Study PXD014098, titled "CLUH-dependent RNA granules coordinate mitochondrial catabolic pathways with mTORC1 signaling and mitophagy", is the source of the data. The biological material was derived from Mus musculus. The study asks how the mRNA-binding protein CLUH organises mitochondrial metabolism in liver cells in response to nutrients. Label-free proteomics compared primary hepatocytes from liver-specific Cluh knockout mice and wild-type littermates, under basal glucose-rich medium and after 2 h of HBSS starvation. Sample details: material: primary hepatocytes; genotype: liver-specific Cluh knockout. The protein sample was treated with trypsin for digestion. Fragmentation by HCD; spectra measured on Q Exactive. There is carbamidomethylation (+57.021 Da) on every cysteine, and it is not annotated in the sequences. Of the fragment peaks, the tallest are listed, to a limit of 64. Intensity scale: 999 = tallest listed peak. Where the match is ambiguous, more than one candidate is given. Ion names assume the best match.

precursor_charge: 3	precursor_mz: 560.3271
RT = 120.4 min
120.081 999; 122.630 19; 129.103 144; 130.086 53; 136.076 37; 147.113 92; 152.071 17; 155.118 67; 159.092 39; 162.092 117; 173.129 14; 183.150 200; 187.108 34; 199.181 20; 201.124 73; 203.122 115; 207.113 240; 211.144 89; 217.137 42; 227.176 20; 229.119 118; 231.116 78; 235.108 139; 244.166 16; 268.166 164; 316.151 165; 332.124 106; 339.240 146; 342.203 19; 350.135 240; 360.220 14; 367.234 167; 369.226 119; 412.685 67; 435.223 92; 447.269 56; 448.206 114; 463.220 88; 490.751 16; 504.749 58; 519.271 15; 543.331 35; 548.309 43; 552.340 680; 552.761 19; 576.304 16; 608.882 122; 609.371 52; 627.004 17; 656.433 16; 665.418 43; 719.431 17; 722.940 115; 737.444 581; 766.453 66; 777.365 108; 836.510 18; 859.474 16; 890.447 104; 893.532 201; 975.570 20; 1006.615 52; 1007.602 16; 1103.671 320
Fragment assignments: 147.113 y1, 737.444 y6, 369.226 y6++, 836.510 y7, 893.532 y8, 447.269 y8++, 1006.615 y9, 1103.671 y10, 552.340 y10++, 608.882 y11++, 665.418 y12++, 722.940 y13++, 766.453 y14++, 235.108 b2, 350.135 b3, 463.220 b4, 576.304 b5, 129.103 y1-H2O, 130.086 y1-NH3, 719.431 y6-H2O, 360.220 y6-H2O++, 543.331 y10-H2O++, 332.124 b3-H2O, 207.113 a2, 435.223 a4, 548.309 a5, 173.129 internal-VT-CO, 183.150 internal-IP-CO, 199.181 internal-LI-CO, 201.124 internal-VT, 211.144 internal-IP, 227.176 internal-LI, 229.119 internal-DL, 268.166 internal-PIG, 316.151 internal-SDL, 342.203 internal-DLI, 367.234 internal-PIGV, 120.081 immonium F
Likeliest peptide: FSDLIPIGVPHRVTK
Chance of being right: 99%
Modifications: none; Monoisotopic mass: 1677.9566 Da; Backbone bonds with an ion: 10 of 14; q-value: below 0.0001; Taxon: Mus musculus; Residues the ladder does not order: P10-T14